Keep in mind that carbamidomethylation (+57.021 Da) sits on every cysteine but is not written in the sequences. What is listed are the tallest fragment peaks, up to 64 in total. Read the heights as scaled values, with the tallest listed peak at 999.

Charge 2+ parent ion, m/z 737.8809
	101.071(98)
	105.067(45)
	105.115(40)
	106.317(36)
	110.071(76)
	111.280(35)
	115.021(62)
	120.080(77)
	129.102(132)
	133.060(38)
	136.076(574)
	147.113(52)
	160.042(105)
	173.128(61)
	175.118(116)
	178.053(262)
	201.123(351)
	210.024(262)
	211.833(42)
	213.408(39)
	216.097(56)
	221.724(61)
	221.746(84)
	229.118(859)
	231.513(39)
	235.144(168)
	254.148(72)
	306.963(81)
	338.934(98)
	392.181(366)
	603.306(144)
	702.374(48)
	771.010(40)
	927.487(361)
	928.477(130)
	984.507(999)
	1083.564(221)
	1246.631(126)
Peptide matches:
1) VEYVGPQVGEELR (99%)
Monoisotopic mass: 1473.7464 Da
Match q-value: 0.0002
Observed mass: 1473.747 Da
Fragment ions: Q immonium 101.071, Y immonium 136.076, y(1) 175.118, a(2) 201.123, b(2) 229.118, int. VGP 254.148, b(3) 392.181, y(5) 603.306, y(6) 702.374, y(8) 927.487, y(9) 984.507, y(10) 1083.564, y(11) 1246.631

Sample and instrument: Digested with trypsin. Tandem mass spectra were obtained on Orbitrap Fusion. These are deconvoluted peaks, so an ion of higher charge, the precursor included, can appear at its 1+ m/z.